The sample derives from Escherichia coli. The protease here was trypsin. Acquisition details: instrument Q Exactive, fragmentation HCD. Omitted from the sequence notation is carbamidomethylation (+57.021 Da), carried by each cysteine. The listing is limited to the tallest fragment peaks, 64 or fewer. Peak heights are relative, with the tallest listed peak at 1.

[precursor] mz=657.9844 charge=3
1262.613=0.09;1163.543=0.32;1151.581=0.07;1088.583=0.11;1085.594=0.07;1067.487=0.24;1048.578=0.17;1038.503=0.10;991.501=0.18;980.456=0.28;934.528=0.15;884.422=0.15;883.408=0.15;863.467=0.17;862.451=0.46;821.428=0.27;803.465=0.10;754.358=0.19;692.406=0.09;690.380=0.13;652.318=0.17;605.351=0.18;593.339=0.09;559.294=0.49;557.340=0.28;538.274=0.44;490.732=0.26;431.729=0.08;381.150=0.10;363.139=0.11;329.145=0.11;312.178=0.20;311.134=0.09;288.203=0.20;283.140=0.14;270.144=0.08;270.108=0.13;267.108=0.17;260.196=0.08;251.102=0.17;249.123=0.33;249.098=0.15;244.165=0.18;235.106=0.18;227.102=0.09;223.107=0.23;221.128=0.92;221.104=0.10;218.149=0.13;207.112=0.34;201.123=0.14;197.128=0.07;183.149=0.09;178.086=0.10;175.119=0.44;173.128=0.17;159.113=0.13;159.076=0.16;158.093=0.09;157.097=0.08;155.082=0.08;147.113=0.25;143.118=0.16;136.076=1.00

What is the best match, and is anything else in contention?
{"YSISASTVGDEPLNPEHR": 0.99}

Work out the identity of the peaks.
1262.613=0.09 y11;1163.543=0.32 y10;1151.581=0.07 ?;1088.583=0.11 ?;1085.594=0.07 ?;1067.487=0.24 ?;1048.578=0.17 ?;1038.503=0.10 ?;991.501=0.18 y8;980.456=0.28 ?;934.528=0.15 ?;884.422=0.15 ?;883.408=0.15 ?;863.467=0.17 ?;862.451=0.46 y7;821.428=0.27 ?;803.465=0.10 ?;754.358=0.19 ?;692.406=0.09 ?;690.380=0.13 ?;652.318=0.17 y5;605.351=0.18 ?;593.339=0.09 ?;559.294=0.49 ?;557.340=0.28 ?;538.274=0.44 y4;490.732=0.26 ?;431.729=0.08 y7^2+;381.150=0.10 ?;363.139=0.11 ?;329.145=0.11 ?;312.178=0.20 y2;311.134=0.09 ?;288.203=0.20 ?;283.140=0.14 ?;270.144=0.08 ?;270.108=0.13 ?;267.108=0.17 ?;260.196=0.08 ?;251.102=0.17 b2;249.123=0.33 ?;249.098=0.15 ?;244.165=0.18 ?;235.106=0.18 ?;227.102=0.09 ?;223.107=0.23 a2;221.128=0.92 ?;221.104=0.10 ?;218.149=0.13 ?;207.112=0.34 ?;201.123=0.14 ?;197.128=0.07 ?;183.149=0.09 ?;178.086=0.10 ?;175.119=0.44 y1;173.128=0.17 ?;159.113=0.13 ?;159.076=0.16 ?;158.093=0.09 y1-NH3;157.097=0.08 ?;155.082=0.08 ?;147.113=0.25 ?;143.118=0.16 ?;136.076=1.00 immonium Y

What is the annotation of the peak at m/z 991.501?
Peak m/z 991.501 -> y8: the last 8 residues (EPLNPEHR), charge 1+.

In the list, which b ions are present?
b2.

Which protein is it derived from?
Glucans biosynthesis glucosyltransferase H (mdoH, P62518), residues 226 to 243.

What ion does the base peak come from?
At m/z 136.076 the ion is immonium Y, which denotes the immonium ion of tyrosine.